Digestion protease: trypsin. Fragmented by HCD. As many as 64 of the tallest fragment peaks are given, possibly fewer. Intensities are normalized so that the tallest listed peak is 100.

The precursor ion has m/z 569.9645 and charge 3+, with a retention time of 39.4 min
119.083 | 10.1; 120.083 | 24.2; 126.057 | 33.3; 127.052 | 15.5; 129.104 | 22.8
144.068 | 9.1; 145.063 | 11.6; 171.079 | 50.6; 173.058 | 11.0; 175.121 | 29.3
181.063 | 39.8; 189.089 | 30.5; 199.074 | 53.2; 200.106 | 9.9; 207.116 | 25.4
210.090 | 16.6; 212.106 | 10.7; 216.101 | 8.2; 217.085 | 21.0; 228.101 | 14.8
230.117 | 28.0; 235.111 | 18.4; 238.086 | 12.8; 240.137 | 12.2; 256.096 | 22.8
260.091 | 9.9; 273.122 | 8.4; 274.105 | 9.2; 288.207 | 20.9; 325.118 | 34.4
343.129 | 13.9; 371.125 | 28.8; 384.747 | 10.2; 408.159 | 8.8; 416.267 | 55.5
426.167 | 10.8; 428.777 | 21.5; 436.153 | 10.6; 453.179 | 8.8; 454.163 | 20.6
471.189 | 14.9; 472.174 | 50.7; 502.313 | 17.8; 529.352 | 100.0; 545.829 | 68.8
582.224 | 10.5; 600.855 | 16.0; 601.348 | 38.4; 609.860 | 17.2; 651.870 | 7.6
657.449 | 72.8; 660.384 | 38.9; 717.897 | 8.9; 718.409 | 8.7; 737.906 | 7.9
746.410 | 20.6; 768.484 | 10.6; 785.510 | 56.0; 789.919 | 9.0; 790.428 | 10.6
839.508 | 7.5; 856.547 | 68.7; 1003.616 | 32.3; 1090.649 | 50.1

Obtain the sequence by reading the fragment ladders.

Precursor neutral mass is 1706.872 Da (m/z 569.9645, charge state 3+).

y ladder, starting at 19.018 for water plus a proton, read from the C-terminus:
y1 175.121: +156.103 = R
y2 288.207: +113.086 = L/I
y3 416.267: +128.060 = Q
y4 529.352: +113.085 = L/I
y5 657.449: +128.097 = K
y6 785.510: +128.061 = Q
y7 856.547: +71.037 = A
y8 1003.616: +147.069 = F
y9 1090.649: +87.033 = S
MH+ - last y ion: 617.23 = a stretch of undetermined residues

b series, N-terminal residue first, counted from a proton (1.007):
b2 217.085: +216.078 = a gap that fits D + T, or E + S (order open)
b3 274.105: +57.020 = G

Between the cleavages of b 274.105 and y 1090.649, by the precursor mass: 344.13 = a stretch of undetermined residues

Sequence with mass gaps: [gap 216.078]G[gap 344.13]SFAQKLQLR. Any L could be I.

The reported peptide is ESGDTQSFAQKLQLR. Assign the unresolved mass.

ES accounts for the 216.078 gap (calc. 216.075).
DTQ accounts for the 344.13 gap (calc. 344.133).
Whole peptide: calculated 1706.859 Da, measured 1706.872.

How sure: 99%
Peak labels:
y4	529.35
y5	657.45
y9(2+)	545.83
y7	856.55
y6	785.51
y3	416.27
b2-18	199.07
b5-18	472.17
y9	1090.65
y11(2+)	660.38
y10-17(2+)	601.35
y8	1003.62
a2	189.09
y1	175.12
b4-18	371.13
internal TQ	230.12
internal SF-28	207.12
immonium F	120.08
b3-18	256.10
y7(2+)	428.78
b2	217.09
y2	288.21
y13(2+)	746.41
internal SF	235.11
y8(2+)	502.31
y10(2+)	609.86
y10-18(2+)	600.86
internal SG-18	127.05
internal SG	145.06
internal GD	173.06
internal TQ-18	212.11
y6-17	768.48
y6-17(2+)	384.75
internal AQ	200.11
internal SGD	260.09
b3	274.11
y14(2+)	789.92
y12(2+)	717.90
internal QS	216.10
y11-17(2+)	651.87